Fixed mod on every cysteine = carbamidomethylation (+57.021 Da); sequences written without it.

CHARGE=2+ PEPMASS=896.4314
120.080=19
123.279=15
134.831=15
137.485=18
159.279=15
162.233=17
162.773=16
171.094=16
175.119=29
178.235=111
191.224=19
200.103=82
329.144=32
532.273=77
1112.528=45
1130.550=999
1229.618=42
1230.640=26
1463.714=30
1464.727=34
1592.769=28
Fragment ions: 175.119 = y1, 532.273 = y4, 1130.550 = y9, 1229.618 = y10, 1463.714 = y12, 1592.769 = y13, 200.103 = b2, 329.144 = b3, 120.080 = F immonium, 1464.727 = y12 13C
Ranking:
  AQESFVPWLSDLEDR | 0.90
PTMs: none | Formula: C80H118N20O27 | Calculated mass: 1790.8475 Da | Mass error: +0.4 ppm | Bond coverage: 6 of 14 | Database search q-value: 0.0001

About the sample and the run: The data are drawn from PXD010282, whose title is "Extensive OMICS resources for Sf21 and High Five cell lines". Organisms in this study: Spodoptera frugiperda and Trichoplusia ni. Recorded for this sample: strain: High Five; material: cells; extract: tryptic peptides, high pH reversed-phase prefractionated; method: MaxQuant Andromeda peak list, HCD FTMS. enzyme=trypsin. These are deconvoluted peaks, so an ion of higher charge, the precursor included, can appear at its 1+ m/z.